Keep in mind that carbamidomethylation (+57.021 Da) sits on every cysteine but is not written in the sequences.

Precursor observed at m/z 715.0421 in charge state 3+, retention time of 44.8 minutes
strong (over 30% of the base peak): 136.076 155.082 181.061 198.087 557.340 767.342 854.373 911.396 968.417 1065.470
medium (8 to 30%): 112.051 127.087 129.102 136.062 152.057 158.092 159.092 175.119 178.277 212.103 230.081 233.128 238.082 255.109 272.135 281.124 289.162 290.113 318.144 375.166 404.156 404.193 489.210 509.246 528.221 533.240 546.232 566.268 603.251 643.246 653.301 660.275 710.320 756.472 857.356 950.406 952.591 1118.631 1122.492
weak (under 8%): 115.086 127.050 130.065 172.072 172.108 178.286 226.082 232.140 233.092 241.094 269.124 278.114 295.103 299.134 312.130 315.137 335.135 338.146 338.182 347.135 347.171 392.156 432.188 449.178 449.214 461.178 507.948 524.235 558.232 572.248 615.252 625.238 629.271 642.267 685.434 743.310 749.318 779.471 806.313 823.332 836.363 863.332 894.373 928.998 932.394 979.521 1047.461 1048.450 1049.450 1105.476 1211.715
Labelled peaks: [(175.119, "y1"), (557.340, "y5"), (685.434, "y6"), (756.472, "y7"), (952.591, "y9"), (1211.715, "y12"), (158.092, "y1-NH3"), (159.092, "imm. W")]
Candidates:
- WTGETNDKSTAPVAKPLATR, 90%
Modified residues: none
Chemical formula: C93H151N27O31
Calculated mass: 2142.1069 Da
Share of listed intensity explained: 9%
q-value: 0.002
From protein: Polycomb protein Suz12 (Suz12, Q80U70)
Taxon: Mus musculus
Order taken from the database: W1-K8, S9-A11, P12-V13, P16-T19

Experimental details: The biological source of the sample is Mus musculus. Proximity labelling (BioID with BioSITe peptide enrichment) in mouse fibroblasts maps proteins at the nuclear lamina and lamin-associated domains (LADs). Cells expressing BirA-m6A-tracer with DD-Dam-LMNB1 were grown with or without shield-1 ligand, and compared with LAP2β-BioID and BirA-m6A-tracer-only controls. Cleavage enzyme: trypsin. Peptides were fragmented with HCD and the spectra were recorded on LTQ Orbitrap.